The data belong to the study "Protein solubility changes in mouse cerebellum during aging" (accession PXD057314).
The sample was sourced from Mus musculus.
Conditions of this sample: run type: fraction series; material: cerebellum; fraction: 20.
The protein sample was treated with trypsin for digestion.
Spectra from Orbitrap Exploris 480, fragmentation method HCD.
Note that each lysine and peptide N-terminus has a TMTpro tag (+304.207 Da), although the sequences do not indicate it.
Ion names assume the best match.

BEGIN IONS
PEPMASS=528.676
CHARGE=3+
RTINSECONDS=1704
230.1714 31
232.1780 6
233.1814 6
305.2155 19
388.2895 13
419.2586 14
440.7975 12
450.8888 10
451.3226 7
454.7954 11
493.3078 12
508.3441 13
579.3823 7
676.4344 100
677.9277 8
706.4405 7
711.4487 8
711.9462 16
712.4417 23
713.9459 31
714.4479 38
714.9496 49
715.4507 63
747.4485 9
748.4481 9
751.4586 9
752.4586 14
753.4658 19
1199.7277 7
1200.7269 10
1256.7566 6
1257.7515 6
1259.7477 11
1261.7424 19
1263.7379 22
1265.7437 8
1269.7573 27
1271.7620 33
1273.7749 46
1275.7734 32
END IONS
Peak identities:
ion	m/z
y4	676.4344
whole tag	305.2155
b1	419.2586
y2	508.3441
b3^2	454.7954
y1	451.3226
y3	579.3823
Best candidate: NGKPAGK
Assignment confidence: confident
Alternative assignments: none in contention
Monoisotopic mass: 1582.9977 Da; Explained intensity: 22%; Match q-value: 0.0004